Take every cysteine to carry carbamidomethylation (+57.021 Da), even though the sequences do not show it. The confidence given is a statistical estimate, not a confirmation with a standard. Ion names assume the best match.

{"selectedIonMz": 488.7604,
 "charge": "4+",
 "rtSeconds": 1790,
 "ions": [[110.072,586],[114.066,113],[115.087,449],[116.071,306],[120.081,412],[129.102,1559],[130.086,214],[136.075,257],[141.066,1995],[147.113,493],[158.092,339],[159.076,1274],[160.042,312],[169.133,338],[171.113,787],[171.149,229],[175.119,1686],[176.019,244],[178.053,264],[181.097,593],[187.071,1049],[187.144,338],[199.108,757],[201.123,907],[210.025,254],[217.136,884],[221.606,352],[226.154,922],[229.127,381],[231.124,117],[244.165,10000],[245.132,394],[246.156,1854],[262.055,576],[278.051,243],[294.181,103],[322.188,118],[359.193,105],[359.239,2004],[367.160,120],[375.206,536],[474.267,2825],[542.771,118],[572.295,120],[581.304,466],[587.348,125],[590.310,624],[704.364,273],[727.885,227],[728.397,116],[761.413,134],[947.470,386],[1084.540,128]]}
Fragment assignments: y1 175.12 | y2 246.16 | y3 359.24 | y4 474.27 | y5 587.35 | y5(2+) 294.18 | y7 761.41 | y9 947.47 | y10 1084.54 | y10(2+) 542.77 | y13(2+) 727.89 | b2 187.07 | y1-17 158.09 | y2-17 229.13 | b4-18 367.16 | a2 159.08 | Imm-H 110.07
Top hit: ADPTIKNKHGESSLDIAR
Estimated probability: 0.99
Formula: C82H138N26O29 | Intensity explained: 33% | Bond coverage: 10 of 17 | From protein: Ankyrin repeat domain-containing protein 22 (ANKRD22, Q5VYY1) | Organism: Homo sapiens | Order not shown by the fragments: A1-D2, P3-I5, K6-K8, G10-E11

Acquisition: The biological source of the sample is Homo sapiens. Digested with trypsin. The data were collected using HCD fragmentation.